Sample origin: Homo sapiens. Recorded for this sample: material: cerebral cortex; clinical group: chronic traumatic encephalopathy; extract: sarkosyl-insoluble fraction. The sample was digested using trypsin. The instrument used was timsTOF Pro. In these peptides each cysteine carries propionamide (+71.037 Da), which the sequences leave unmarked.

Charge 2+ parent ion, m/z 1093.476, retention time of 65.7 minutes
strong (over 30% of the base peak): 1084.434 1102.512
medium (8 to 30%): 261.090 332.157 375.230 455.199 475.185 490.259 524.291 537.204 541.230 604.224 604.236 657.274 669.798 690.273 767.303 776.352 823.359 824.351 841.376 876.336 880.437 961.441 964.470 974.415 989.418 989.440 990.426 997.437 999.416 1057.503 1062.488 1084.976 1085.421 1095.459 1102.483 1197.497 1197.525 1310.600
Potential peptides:
- [Formyl]-MTVDESGQLISCSMDDTVR - probable, 85%
Mods: formylation on the N-terminus
Monoisotopic mass: 2184.9337 Da
Share of listed intensity explained: 48%
Bond coverage: 9 of 18
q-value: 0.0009
Protein: WD repeat-containing protein 1 (WDR1, O75083)
Precursor neutral mass: 2184.937 Da
Residues the ladder does not order: M1-T2, V3-D4, S6-Q8, S11-C12, S13-D15, T17-R19
Annotated peaks:
1084.434 → y9
1102.512 → b10
1310.600 → y11
1197.525 → y10
876.336 → b8
989.418 → b9
490.259 → y4
823.359 → y7
475.185 → b4
604.224 → b5
375.230 → y3
261.090 → b2